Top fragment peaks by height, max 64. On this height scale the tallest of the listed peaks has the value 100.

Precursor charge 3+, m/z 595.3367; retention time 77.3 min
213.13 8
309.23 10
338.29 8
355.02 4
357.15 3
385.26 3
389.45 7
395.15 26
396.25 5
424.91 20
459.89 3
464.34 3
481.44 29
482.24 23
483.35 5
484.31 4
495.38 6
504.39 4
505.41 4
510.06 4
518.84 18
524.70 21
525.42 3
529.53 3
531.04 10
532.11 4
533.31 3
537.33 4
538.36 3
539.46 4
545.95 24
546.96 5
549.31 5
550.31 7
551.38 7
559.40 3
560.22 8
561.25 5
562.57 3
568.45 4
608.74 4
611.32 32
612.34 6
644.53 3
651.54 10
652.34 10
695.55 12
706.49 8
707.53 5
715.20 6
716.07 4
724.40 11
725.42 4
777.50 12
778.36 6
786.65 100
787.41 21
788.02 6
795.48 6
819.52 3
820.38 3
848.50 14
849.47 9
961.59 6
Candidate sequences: {"VIPPS[+27.9949]LALVAALESGYR": "medium"}
Observed mass: 1782.988 Da
Assigned peaks:
786.65,y15(2+)
611.32,y5
395.15,y3
482.24,y4
424.91,y8-H2O(2+)
848.50,y8-H2O
777.50,y15-H2O(2+) or y7-H2O
695.55,b14(2+)
724.40,y6
652.34,b13(2+)
531.04,b11(2+) or y10-H2O(2+)
849.47,y8-H2O+i
706.49,b7
213.13,b2
338.29,y2
612.34,y5+i
495.38,b10(2+)
795.48,y7
396.25,y3+i
707.53,b7+i
504.39,b5-H2O
725.42,y6+i
459.89,b9(2+)
819.52,b8

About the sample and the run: The origin of the sample is Trypanosoma cruzi Dm28c. Recorded for this sample: strain: Dm28c; genotype: wild type. Proteolytic enzyme: trypsin. Which instrument? LTQ Orbitrap XL ETD. Fragment masses are of low resolution, good to about 0.5 m/z.